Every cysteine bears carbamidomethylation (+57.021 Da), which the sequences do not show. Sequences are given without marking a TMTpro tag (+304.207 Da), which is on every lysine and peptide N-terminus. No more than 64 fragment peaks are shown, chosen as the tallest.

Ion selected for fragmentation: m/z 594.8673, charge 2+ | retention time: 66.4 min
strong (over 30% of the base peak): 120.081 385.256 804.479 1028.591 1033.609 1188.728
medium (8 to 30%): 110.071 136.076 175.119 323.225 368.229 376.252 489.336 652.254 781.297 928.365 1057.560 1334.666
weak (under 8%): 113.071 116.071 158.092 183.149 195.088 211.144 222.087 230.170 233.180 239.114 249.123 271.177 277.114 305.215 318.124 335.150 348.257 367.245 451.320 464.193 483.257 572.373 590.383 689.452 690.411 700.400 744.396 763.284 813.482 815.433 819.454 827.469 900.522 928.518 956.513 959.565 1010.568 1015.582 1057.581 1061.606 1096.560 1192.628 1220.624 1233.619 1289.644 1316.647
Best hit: AITVDPIR - very strong
Mods: only the fixed ones
Molecular formula: C47[13C]7H94N12[15N]2O15
Calculated mass: 1187.7199 Da
Bonds covered: 6 of 7
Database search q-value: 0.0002
From protein: Nidogen-2 (Nid2, B5DFC9)
Organism: Rattus norvegicus
Precursor neutral mass: 1187.720 Da
Residues whose order the peaks leave open: P6-I7
Peaks accounted for: y1-NH3 158.09, y1 175.12, y2-NH3 271.18, whole tag 305.22, a1 348.26, y3-H2O 367.25, y3-NH3 368.23, b1 376.25, y3 385.26, y4-NH3 483.26, b2 489.34, b3-H2O 572.37, b3 590.38, b4 689.45, y6 700.40, b5 804.48, y7 813.48, parent 1188.73

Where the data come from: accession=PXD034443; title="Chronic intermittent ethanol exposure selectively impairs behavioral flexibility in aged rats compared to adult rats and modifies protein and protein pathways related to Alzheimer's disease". Source species: Rattus norvegicus. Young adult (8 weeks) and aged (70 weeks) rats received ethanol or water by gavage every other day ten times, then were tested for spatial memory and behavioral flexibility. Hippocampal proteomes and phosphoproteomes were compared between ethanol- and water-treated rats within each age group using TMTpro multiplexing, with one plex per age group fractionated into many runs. Sample conditions: material: hippocampus; time: young adult (8 weeks old at start); tmt mix: ethanol gavage and water gavage rats; fraction: 2. The digest was prepared with trypsin. Mass spectrometer used: Q Exactive HF.